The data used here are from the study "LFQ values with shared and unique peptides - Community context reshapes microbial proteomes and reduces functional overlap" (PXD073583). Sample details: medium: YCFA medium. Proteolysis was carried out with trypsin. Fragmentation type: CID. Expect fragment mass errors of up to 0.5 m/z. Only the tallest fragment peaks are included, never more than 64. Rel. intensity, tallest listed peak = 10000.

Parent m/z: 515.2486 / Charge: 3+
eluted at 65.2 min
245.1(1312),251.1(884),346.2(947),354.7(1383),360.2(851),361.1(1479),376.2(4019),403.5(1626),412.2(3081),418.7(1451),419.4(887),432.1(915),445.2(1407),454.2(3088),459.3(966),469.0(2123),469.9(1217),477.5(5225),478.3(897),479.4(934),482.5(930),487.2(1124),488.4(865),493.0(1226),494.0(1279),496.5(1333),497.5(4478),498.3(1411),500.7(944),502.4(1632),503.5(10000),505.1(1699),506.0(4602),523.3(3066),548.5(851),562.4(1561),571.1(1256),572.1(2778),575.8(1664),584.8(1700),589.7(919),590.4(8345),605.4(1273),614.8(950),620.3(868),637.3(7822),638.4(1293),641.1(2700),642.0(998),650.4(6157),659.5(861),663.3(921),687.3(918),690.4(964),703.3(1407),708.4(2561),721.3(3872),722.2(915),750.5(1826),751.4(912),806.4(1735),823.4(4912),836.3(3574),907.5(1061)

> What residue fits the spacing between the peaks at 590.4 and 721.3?
Difference 130.9, in line with methionine (M) (residue mass 131.0).

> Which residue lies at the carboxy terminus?
K (lysine).

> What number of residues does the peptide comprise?
The peptide has 13 residues.

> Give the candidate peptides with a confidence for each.
LMTMLMDANFTQK
Match confidence: confident, 99%

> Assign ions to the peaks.
245.1 = b2; 346.2 = b3; 354.7 = y6 2+; 361.1 = b6 2+; 376.2 = y3; 412.2 = y7 2+; 418.7 = b7 2+; 454.2 = b8 2+; 477.5 = y8 2+; 523.3 = y4; 584.8 = b10 2+; 590.4 = b5; 620.3 = y5-NH3; 637.3 = y5; 638.4 = y5 13C; 650.4 = y11 2+; 703.3 = b6-H2O; 708.4 = y6; 721.3 = b6; 722.2 = b6 13C; 823.4 = y7; 836.3 = b7